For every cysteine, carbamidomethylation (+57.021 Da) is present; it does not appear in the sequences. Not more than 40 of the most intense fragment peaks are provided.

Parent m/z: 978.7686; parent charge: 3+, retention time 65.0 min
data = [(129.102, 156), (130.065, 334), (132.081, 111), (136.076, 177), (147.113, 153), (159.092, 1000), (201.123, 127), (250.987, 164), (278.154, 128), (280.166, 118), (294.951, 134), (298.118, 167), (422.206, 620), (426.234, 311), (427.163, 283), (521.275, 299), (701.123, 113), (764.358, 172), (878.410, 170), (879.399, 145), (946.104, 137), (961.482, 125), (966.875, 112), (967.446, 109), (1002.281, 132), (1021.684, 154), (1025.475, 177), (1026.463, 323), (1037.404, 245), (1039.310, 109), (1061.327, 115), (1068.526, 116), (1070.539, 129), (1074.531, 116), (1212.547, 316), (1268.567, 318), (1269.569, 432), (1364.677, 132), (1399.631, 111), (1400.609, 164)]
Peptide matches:
* QWEISDDYPSLQAMGWFN(deam)NEVGSMK with an M+1 precursor | 80%
Fragment ions:
y1-H2O	129.10
Y immonium	136.08
y1	147.11
W immonium	159.09
IS internal	201.12
y2	278.15
b2-NH3	298.12
y4	422.21
PSLQ internal	426.23
b3-NH3	427.16
y5	521.28
y7	764.36
y8	879.40
y9	1026.46
b8	1037.40
y10	1212.55
y11	1269.57
y12	1400.61

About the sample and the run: Organism: Homo sapiens. The sample: material: lens fiber cells; extract: urea-soluble fraction; lens region: inner nucleus. The sample was digested using trypsin. Spectra from Q Exactive, fragmentation method HCD.